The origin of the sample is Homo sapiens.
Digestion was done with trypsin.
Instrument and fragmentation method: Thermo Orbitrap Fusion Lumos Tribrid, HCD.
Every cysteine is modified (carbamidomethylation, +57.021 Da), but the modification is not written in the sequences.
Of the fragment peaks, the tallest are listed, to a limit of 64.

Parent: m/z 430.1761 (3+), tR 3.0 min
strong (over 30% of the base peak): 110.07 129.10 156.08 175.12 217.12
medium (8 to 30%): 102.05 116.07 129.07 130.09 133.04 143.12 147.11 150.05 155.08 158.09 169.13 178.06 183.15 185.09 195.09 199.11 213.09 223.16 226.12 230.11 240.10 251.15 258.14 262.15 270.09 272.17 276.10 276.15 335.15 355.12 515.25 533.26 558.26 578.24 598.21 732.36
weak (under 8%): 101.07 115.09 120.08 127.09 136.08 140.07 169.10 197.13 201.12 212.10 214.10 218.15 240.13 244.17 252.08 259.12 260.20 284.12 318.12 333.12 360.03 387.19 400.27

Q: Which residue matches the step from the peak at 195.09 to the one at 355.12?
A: A difference of 160.03 is observed; it matches cysteine (C) with carbamidomethylation, residue mass 160.03.

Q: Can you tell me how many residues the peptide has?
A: Number of residues: 10.

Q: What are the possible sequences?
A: GHCQDINECR
Confidence in the match: 99%

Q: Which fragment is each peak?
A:
101.07: immonium Q
102.05: immonium E
110.07: immonium H
133.04: immonium C(cam)
158.09: y1-NH3
175.12: y1
178.06: b3^2+
195.09: b2
318.12: y2-NH3
335.15: y2
355.12: b3
578.24: y4
598.21: b5

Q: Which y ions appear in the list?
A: y1, y2 and y4.

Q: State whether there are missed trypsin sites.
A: There are none.

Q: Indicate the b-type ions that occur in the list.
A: b2, b3 and b5.